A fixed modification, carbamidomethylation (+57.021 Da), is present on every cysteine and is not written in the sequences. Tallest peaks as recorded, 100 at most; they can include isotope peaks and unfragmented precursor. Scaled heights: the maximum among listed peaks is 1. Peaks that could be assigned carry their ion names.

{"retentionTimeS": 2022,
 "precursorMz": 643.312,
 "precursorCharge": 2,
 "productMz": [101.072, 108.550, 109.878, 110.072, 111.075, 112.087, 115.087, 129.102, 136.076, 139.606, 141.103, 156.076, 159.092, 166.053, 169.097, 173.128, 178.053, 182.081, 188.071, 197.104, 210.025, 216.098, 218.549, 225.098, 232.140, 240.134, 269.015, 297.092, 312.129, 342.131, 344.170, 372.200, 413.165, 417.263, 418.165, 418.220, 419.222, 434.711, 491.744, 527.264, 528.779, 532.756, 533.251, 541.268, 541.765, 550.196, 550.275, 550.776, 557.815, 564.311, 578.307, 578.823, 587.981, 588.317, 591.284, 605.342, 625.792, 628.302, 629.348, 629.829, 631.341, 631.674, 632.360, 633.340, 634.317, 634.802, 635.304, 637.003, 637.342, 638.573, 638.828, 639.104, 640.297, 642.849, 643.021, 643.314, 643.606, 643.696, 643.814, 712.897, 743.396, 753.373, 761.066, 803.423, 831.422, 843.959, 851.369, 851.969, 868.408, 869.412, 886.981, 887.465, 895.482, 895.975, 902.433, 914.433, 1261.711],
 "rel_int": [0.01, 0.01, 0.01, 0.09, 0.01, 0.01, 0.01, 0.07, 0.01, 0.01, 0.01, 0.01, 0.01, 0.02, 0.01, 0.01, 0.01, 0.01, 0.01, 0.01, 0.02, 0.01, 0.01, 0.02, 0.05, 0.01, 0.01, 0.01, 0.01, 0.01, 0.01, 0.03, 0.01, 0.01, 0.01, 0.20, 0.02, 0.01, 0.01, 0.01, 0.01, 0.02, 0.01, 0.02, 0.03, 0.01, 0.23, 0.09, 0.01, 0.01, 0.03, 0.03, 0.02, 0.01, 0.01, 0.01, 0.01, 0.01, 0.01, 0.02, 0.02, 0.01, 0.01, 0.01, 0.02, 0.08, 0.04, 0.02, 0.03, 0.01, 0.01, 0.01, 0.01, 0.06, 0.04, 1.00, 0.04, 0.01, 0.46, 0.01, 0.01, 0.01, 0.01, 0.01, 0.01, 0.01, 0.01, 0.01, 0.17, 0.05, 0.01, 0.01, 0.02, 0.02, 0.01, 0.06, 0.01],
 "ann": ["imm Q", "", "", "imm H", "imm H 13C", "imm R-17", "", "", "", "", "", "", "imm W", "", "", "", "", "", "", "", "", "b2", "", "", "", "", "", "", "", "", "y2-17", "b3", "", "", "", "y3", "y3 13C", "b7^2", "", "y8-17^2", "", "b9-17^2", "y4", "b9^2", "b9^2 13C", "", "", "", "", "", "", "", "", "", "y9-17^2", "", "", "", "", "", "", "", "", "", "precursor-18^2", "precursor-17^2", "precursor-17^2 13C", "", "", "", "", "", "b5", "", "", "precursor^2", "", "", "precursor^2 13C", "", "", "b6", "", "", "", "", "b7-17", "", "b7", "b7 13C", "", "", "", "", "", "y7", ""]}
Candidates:
* SQRHMIDGRW (prob. 0.99)
Molecular formula: C54H84N20O15S | Calculated mass: 1284.6146 Da | Matched intensity: 64% | Backbone bonds with an ion: 6 of 9 | Source protein: TAR DNA-binding protein 43 (TARDBP, Q13148) | Protein positions: 163-172 | Measured neutral mass: 1284.609 Da | Residues the ladder does not order: S1-Q2, H4-M5, G8-R9

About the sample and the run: The sample was taken from Homo sapiens. Experimental condition: material: prefrontal cortex, sarkosyl-insoluble filament extract; clinical group: FTLD-TDP type C; extract: sarkosyl-insoluble, chymotrypsin digest; fraction: 4. The peptides result from digestion with chymotrypsin. MS2 spectra: HCD, acquired on Q Exactive Plus.